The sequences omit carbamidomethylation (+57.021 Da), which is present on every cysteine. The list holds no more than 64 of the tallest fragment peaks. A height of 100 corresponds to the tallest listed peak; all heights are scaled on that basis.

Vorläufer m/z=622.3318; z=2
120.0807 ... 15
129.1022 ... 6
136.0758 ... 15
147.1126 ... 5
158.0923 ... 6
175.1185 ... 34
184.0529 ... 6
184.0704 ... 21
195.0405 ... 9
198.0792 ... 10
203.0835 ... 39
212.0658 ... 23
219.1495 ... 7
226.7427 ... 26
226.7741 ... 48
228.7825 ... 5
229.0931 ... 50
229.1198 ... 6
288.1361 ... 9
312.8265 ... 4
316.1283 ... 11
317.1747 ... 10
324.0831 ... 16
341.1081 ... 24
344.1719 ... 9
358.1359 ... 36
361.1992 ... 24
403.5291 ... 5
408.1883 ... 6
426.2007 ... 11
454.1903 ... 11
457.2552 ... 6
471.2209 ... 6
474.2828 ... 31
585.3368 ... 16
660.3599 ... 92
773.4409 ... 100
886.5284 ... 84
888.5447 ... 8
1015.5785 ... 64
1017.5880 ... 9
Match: NNQ[+0.9840]LLWLWR [firm, 99%]
Elemental formula: C59H86N16O14
Calculated mass: 1242.6509 Da
Intensity explained: 65%
Bond coverage: 7 of 8
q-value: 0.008
Neutral mass: 1242.649 Da
Stretches of unproven order: none
Matched peaks: y1-NH3+ 158.0923; y1+ 175.1185; b2-NH3+ 212.0658; b2+ 229.0931; b3-NH3+ 341.1081; y2-NH3+ 344.1719; b3+ 358.1359; y2+ 361.1992; b4-NH3+ 454.1903; y3-NH3+ 457.2552; b4+ 471.2209; y3+ 474.2828; y4+ 660.3599; y5+ 773.4409; y6+ 886.5284; y7+ 1015.5785

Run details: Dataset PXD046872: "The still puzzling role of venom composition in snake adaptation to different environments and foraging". Sample details: material: venom (pooled per species); extract: in-solution tryptic digest (FASP); setting: wild-caught, Amazon rainforest. Protease: trypsin. Data were collected on Orbitrap Exploris 480.